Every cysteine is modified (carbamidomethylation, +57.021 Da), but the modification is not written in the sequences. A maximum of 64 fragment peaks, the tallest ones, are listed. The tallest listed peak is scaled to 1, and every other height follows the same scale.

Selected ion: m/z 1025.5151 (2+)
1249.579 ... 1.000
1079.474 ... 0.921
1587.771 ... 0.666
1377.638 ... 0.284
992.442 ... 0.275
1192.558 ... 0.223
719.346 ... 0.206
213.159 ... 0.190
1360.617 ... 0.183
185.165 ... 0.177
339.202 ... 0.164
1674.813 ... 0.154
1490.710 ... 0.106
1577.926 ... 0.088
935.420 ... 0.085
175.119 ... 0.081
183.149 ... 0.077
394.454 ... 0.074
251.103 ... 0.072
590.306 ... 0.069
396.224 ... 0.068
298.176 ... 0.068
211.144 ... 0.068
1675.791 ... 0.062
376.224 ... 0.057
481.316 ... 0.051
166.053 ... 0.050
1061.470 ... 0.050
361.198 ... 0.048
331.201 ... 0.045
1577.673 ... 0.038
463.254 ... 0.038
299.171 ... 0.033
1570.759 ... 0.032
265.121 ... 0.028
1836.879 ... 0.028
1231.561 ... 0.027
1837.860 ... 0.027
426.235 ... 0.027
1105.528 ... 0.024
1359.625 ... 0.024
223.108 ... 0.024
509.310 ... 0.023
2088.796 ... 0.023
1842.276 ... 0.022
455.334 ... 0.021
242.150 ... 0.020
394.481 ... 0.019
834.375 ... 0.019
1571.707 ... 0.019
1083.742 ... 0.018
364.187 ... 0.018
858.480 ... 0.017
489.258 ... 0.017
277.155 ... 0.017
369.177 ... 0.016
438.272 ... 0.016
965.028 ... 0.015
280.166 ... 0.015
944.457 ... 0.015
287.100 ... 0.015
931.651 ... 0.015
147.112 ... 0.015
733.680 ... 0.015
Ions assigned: 175.119 -> y1, 183.149 -> internal PL-28, 185.165 -> a2, 211.144 -> internal PL, 213.159 -> b2, 223.108 -> internal YS-28, 242.150 -> internal LQ, 251.103 -> internal YS, 277.155 -> internal LY, 280.166 -> internal SPL-18, 298.176 -> internal SPL, 299.171 -> internal LQG, 339.202 -> internal PLQ, 361.198 -> y2, 364.187 -> internal LYS, 376.224 -> b3, 396.224 -> internal PLQG, 426.235 -> internal SPLQ, 463.254 -> b4, 489.258 -> y3, 509.310 -> internal PLQGI, 590.306 -> y4, 719.346 -> y5, 834.375 -> y6, 935.420 -> y7, 992.442 -> y8, 1061.470 -> y9-18, 1079.474 -> y9, 1192.558 -> y10, 1231.561 -> y11-18, 1249.579 -> y11, 1359.625 -> y12-18, 1360.617 -> y12-17, 1377.638 -> y12, 1490.710 -> y13, 1570.759 -> y14-17, 1587.771 -> y14, 1674.813 -> y15, 1837.860 -> y16
Possible identities:
* VLYSPLQGISGTDETQWR: 99%
PTMs: none | Theoretical neutral mass: 2049.0167 Da | Precursor error: -0.5 ppm | Source protein: Putative macroglobulin/complement (A0A3Q0KJ08) | Measured neutral mass: 2049.016 Da

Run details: Organism(s): Schistosoma mansoni. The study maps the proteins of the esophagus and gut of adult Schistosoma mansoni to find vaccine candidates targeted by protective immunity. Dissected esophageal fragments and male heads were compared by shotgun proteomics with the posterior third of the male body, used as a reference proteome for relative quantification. Proteins were proteolysed with trypsin.